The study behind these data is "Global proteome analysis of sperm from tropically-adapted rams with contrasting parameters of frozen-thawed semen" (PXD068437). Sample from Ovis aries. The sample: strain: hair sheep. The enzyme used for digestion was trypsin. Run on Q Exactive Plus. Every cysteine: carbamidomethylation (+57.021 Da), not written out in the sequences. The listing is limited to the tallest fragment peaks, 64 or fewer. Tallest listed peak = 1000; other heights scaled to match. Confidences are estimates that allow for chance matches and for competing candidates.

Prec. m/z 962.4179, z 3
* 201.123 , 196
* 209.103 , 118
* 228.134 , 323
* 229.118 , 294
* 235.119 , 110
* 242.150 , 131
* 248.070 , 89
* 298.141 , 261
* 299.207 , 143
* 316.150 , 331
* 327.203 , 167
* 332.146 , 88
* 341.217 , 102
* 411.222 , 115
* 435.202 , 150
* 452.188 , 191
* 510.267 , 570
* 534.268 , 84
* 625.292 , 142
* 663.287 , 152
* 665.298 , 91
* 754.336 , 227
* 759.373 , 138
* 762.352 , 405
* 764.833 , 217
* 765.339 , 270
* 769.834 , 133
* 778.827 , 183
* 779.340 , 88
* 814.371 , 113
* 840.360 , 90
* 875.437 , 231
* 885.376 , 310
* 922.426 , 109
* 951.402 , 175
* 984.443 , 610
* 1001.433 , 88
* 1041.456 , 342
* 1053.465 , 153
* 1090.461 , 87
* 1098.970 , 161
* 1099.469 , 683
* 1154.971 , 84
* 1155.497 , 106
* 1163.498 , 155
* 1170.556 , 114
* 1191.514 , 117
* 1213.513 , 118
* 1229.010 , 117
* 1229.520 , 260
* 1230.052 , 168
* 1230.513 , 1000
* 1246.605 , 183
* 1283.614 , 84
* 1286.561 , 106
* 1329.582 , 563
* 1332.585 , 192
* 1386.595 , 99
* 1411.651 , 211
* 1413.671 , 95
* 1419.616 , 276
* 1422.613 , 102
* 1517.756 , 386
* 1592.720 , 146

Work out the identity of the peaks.
510.267: y4, 625.292: y5, 754.336: y6, 885.376: y7, 984.443: y8, 1099.469: y9, 1230.513: y10, 1329.582: y11, 665.298: y11(2+), 1041.456: y17(2+), 1098.970: y18(2+), 1163.498: y19(2+), 1229.010: y20(2+), 1386.595: y23(2+), 229.118: b2, 316.150: b3, 1332.585: b11, 1419.616: b12, 951.402: b16(2+), 1090.461: y18-NH3(2+), 1154.971: y19-NH3(2+), 298.141: b3-H2O, 411.222: b4-H2O, 769.834: b13-H2O(2+), 201.123: a2, 1229.520: y20(2+) M+1

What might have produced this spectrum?
IDSLMEN(deam)DREQSHVMDVMEDSFTR
ID confidence: near certain

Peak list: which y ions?
y4, y5, y6, y7, y8, y9, y10, y11, y17, y18, y19, y20 and y23.